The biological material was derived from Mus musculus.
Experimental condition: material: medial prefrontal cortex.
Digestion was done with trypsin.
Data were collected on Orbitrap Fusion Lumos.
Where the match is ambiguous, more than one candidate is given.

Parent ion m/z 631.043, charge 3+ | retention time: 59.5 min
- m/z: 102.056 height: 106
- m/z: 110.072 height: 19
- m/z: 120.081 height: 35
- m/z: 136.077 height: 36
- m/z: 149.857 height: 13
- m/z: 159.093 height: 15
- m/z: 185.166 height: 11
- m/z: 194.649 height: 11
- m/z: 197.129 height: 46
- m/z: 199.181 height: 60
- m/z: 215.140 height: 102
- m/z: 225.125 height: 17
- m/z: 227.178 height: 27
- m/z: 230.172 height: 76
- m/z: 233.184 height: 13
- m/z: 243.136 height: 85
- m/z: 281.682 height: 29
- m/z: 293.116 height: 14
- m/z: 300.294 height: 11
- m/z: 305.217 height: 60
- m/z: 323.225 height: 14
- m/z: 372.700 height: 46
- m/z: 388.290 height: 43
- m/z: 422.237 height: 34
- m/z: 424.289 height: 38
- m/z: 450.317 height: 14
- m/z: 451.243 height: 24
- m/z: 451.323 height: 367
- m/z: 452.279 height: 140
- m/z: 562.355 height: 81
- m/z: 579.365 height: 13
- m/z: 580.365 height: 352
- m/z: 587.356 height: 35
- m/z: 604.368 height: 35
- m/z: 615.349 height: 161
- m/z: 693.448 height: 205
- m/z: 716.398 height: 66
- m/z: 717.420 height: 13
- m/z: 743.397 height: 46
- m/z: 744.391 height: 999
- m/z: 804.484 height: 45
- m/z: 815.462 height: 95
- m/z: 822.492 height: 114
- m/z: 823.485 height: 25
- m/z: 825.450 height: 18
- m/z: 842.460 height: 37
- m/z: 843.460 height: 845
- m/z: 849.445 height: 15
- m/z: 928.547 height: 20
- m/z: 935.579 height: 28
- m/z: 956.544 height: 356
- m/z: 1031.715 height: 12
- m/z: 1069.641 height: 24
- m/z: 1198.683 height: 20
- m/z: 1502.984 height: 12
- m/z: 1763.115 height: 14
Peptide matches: {"[+304.2071]-FYEVLLELEK[+304.2071]": "99%"}
PTMs: a TMTpro tag on the N-terminus and a TMTpro tag on K10 | Calculated mass: 1890.0999 Da | Matched intensity: 88% | Cleavages seen: 9 of 9 | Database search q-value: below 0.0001 | Organism: Mus musculus | Measured neutral mass: 1890.107 Da | Stretches of unproven order: none
Identified fragments: b3 at 744.391, b4 at 843.460, y1 at 451.323, b5 at 956.544, y2 at 580.365, y3 at 693.448, b2 at 615.349, b1 at 452.279, y4 at 822.492, E immonium at 102.056, LE-CO internal at 215.140, a4 at 815.462, LE internal at 243.136, y2-H2O at 562.355, a3 at 716.398, LL-CO internal at 199.181, tag ion at 305.217, y4-H2O at 804.484, a1 at 424.289, Y immonium at 136.077, a2 at 587.356, F immonium at 120.081, y2-H2O++ at 281.682, y5 at 935.579, LL internal at 227.178, b7 at 1198.683, a5 at 928.547, b4-H2O at 825.450, LE-H2O internal at 225.125, YE internal at 293.116